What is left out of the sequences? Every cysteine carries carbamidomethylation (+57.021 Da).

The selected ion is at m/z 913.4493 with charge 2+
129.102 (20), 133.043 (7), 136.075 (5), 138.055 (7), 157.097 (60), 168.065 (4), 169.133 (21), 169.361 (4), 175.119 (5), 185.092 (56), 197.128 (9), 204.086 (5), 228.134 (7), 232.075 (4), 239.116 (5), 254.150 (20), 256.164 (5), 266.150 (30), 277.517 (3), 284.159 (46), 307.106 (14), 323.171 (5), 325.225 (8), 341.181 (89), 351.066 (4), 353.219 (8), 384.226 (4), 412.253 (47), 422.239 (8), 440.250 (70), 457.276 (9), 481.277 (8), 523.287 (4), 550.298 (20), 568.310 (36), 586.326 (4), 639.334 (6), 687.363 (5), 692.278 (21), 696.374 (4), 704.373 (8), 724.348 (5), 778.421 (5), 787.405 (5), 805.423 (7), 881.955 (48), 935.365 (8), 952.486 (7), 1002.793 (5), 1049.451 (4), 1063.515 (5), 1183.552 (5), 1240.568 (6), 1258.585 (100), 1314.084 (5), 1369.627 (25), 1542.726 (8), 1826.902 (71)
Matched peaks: 307.106 -> y3 +CAG, 692.278 -> y6 +HTF, 935.365 -> y8 +NE, 1258.585 -> y11 +PIL, 1542.726 -> y14 +GVQ, 185.092 -> b2 +SP, 284.159 -> b3 +V, 341.181 -> b4 +G, 440.250 -> b5 +V, 568.310 -> b6 +Q, 1240.568 -> y11-H2O, 1369.627 -> y12-NH3, 266.150 -> b3-H2O, 323.171 -> b4-H2O, 422.239 -> b5-H2O, 550.298 -> b6-H2O, 157.097 -> a2, 256.164 -> a3, 412.253 -> a5, 169.133 -> int. PV-CO, 197.128 -> int. PV, 228.134 -> int. VQ, 232.075 -> int. CA, 254.150 -> int. PVG, 353.219 -> int. PVGV, 384.226 -> int. VGVQ, 481.277 -> int. PVGVQ, 704.373 -> int. PILNEH, 133.043 -> immonium C(cam)
Assignment: SPVGVQPILNEHTFCAG (confident, 99%)
Calculated monoisotopic mass: 1824.8829 Da | Precursor mass error: +0.6 ppm | Source protein: Haptoglobin (HP, P00738) | Position in protein: 326-342 | Observed mass: 1824.884 Da | Stretches of unproven order: S1-P2, P7-L9, N10-E11, H12-F14, C15-G17

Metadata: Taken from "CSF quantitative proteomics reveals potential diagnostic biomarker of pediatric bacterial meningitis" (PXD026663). Organism of origin: Homo sapiens. Sample conditions: material: cerebrospinal fluid. Digestion of the proteins employed trypsin. The measurements were made on Q Exactive. Peaks come from MaxQuant's processed lists, in which most multiply charged fragments are given as 1+.